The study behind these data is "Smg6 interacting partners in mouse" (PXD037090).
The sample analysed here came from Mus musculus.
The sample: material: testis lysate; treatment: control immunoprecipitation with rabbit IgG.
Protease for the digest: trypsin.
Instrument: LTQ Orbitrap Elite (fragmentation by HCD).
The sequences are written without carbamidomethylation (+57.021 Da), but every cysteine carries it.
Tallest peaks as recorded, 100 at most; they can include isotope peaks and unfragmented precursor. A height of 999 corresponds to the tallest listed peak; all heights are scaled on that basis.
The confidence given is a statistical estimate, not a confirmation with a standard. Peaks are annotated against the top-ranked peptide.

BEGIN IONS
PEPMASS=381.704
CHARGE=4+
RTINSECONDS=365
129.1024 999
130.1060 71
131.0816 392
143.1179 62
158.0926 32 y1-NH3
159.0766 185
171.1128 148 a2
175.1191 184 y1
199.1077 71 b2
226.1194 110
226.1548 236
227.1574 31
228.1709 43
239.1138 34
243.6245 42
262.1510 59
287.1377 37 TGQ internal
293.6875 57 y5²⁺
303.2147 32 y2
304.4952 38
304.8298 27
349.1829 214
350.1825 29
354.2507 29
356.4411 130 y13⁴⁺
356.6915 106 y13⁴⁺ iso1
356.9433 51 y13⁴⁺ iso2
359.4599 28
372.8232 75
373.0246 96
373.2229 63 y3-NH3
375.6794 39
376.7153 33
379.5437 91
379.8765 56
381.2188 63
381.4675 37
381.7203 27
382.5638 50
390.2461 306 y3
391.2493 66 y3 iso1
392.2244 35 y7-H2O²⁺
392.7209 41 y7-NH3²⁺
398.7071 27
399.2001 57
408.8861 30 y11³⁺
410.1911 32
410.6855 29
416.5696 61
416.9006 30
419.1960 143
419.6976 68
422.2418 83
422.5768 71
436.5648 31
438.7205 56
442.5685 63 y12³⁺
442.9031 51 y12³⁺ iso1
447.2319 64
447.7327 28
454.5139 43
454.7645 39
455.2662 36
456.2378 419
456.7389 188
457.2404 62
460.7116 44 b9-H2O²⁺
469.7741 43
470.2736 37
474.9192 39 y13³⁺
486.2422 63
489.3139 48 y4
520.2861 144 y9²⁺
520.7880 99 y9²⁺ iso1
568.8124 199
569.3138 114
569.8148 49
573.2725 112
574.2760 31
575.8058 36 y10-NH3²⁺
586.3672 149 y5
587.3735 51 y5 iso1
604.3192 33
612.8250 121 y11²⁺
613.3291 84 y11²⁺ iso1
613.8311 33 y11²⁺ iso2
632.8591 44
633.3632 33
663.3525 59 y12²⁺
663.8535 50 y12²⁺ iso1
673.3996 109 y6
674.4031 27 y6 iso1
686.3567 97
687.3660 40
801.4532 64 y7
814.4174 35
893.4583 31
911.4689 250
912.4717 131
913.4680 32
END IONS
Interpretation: TPTGQTHQSPVSKR
How sure: 99%
Modified residues: none
Formula: C63H106N22O22
Theoretical neutral mass: 1522.7852 Da
Intensity explained: 30%
Backbone bonds with an ion: 11 of 13
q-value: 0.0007
Probable co-eluting peptide: SAVKPKPQLSHSSR [z=4] - b2 = 159.0766; y2 = 262.1510; y3 = 349.1829; y4 = 486.2422; y5 = 573.2725; y6 = 686.3567; y7 = 814.4174; y8 = 911.4689